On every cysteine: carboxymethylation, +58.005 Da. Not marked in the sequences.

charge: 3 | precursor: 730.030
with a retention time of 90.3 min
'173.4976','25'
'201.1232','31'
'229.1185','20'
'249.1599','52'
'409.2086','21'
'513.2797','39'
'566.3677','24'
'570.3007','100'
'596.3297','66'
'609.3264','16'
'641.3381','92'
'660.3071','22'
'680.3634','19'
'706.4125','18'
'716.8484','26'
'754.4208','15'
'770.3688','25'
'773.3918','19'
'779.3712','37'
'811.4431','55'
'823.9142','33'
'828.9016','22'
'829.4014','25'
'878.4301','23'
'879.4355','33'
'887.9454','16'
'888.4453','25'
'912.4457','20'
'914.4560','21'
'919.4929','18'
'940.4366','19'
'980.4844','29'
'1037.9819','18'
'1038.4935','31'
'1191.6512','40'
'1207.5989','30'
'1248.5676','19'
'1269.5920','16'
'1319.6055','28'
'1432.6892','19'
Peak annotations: 201.1232 = a2; 229.1185 = b2; 660.3071 = y11 2+; 716.8484 = y12 2+; 773.3918 = y13 2+; 823.9142 = y14 2+; 879.4355 = y15-NH3 2+; 887.9454 = y15 2+; 888.4453 = y15 2+ 13C; 980.4844 = y17 2+; 1248.5676 = y10; 1319.6055 = y11; 1432.6892 = y12
Matches: {"IDGQQTIIACIESHQFQAK": "probable"}
Modified residues: only the fixed ones; Calculated monoisotopic mass: 2187.0630 Da; Explained intensity: 27%; Neutral mass: 2187.068 Da; Order not fixed by the main ion series: I1-D2, G3-Q4, C10-K19

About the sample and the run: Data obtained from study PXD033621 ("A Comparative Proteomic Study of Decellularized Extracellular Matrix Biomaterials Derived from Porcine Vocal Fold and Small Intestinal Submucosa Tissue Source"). This one is from Sus scrofa. Sample details: material: vocal fold; treatment: native (not decellularized). Proteins were cut into peptides with trypsin. The measurements were made on Orbitrap Fusion.